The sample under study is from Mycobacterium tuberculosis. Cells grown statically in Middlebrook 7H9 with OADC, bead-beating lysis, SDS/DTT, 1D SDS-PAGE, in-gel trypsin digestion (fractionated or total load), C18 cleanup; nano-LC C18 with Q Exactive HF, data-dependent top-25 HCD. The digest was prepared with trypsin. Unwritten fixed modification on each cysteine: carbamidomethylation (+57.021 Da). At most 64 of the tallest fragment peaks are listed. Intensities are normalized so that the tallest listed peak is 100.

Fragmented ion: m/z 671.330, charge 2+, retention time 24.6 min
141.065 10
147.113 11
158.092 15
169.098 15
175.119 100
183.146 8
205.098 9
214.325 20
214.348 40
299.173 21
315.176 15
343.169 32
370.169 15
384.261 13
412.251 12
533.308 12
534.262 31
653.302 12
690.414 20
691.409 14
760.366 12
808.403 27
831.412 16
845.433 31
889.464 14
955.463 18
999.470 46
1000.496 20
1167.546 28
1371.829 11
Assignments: 175.119 -> y1+, 999.470 -> y9+, 343.169 -> b3+, 534.262 -> y4+, 1167.546 -> b11+, 808.403 -> b8+, 955.463 -> b9+, 831.412 -> y7+, 370.169 -> y3-NH3+, 169.098 -> int PA, 158.092 -> y1-NH3+, 315.176 -> a3+, 760.366 -> y6+
Likeliest peptide: GERPAAPEFPDR (very high)
Modified residues: none | Monoisotopic mass: 1340.6473 Da | Explained intensity: 57% | Cleavages seen: 6 of 11 | Order not shown by the fragments: G1-R3, P4-A5, P7-E8, P10-D11